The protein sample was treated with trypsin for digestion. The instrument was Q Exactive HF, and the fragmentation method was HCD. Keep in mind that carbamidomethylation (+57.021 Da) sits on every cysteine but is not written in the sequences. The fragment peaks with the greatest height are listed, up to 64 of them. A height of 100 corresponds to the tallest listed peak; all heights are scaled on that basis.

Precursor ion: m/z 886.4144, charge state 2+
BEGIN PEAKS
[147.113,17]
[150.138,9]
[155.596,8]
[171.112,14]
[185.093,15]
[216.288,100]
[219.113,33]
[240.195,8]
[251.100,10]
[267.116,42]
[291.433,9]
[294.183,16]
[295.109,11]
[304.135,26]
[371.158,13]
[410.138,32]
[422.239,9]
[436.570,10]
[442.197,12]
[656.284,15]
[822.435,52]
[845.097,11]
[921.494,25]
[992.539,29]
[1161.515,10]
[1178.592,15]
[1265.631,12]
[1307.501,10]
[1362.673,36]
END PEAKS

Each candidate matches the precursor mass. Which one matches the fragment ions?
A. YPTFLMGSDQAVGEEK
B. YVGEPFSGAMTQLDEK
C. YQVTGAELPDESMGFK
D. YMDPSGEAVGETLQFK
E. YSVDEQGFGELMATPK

D
Tally of matched b and y ions: 1 for A, 1 for B, 2 for C, 11 for D and 3 for E.

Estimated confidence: very high, 99%
Peak labels: 147.113 is y1, 294.183 is y2, 422.239 is y3, 822.435 is y7, 921.494 is y8, 992.539 is y9, 1178.592 is y11, 1265.631 is y12, 1362.673 is y13, 295.109 is b2, 410.138 is b3, 267.116 is a2, 171.112 is int(AV), 185.093 is int(PS), 371.158 is int(PSGE)